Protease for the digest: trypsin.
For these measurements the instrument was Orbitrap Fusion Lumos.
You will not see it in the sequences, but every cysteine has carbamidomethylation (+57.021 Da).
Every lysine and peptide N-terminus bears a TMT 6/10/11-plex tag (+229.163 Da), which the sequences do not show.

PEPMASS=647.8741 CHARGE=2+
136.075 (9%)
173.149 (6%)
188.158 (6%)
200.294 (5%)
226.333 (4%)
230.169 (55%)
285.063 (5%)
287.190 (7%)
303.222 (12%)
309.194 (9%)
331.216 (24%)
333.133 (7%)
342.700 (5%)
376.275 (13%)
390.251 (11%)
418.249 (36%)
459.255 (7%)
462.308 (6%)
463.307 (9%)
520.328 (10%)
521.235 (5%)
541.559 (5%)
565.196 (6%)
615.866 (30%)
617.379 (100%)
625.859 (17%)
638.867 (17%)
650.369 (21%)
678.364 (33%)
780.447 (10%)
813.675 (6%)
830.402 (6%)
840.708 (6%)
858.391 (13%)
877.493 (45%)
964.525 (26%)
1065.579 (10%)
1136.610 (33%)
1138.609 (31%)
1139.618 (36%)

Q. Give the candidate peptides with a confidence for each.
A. TSPYPGSK
How sure: 0.99

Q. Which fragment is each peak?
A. 617.379: y4, 230.169: cleaved tag, 877.493: y6, 418.249: b2, 678.364: b4, 964.525: y7, 331.216: b1, 650.369: a4, 638.867: precursor-H2O++, 376.275: y1, 303.222: a1, 390.251: a2, 780.447: y5, 520.328: y3, 136.075: Imm-Y, 463.307: y2, 309.194: y4++